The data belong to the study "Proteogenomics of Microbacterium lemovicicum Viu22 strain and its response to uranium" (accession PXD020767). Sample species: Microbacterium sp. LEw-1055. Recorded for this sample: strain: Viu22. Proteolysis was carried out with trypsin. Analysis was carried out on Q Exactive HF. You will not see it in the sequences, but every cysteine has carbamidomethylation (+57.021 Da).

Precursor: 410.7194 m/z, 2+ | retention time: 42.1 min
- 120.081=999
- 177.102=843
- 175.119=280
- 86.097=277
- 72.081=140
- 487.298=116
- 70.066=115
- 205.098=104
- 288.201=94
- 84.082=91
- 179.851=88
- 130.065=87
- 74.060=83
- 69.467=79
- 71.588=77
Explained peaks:
86.097 immonium L/I
120.081 immonium F
175.119 y1
177.102 a2
205.098 b2
288.201 y2
487.298 y4
Leading candidate: GFEAQLR
Confidence: fairly confident
Elemental formula: C36H57N11O11
Error: +0.4 ppm
Explained intensity: 78%
Bonds covered: 4 of 6
Precursor neutral mass: 819.424 Da
Order taken from the database: G1-F2, A4-Q5